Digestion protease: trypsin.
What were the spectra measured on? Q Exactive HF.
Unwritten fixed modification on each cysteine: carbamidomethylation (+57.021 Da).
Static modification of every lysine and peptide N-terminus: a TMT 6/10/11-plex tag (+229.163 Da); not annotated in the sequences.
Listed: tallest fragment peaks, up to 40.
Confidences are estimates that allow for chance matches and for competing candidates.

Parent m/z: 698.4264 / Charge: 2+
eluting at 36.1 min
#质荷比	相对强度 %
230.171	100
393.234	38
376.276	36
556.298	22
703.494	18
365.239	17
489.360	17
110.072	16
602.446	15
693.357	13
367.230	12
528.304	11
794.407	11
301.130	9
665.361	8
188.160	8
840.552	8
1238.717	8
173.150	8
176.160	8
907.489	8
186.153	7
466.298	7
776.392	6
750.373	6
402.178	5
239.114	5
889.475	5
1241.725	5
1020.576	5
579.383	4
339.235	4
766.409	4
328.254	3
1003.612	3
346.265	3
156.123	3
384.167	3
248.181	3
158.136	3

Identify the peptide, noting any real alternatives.
YYHTLIK (almost certain)

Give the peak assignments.
230.171  intact tag
393.234  b1
376.276  y1
556.298  b2
703.494  y4
365.239  a1
489.360  y2
110.072  immonium H
602.446  y3
693.357  b3
528.304  a2
794.407  b4
301.130  int. YH
665.361  a3
840.552  y5
907.489  b5
776.392  b4-H2O
402.178  int. YHT
239.114  int. HT
889.475  b5-H2O
1020.576  b6
766.409  a4
1003.612  y6
384.167  int. YHT-H2O

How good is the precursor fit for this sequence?
theoretical_mz=698.4237; error=+3.9 ppm.

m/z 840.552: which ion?
The peak at m/z 840.552 belongs to y5, i.e. the last 5 residues (HTLIK), charge 1+.

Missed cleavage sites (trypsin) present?
Zero.

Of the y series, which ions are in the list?
y1, y2, y3, y4, y5 and y6.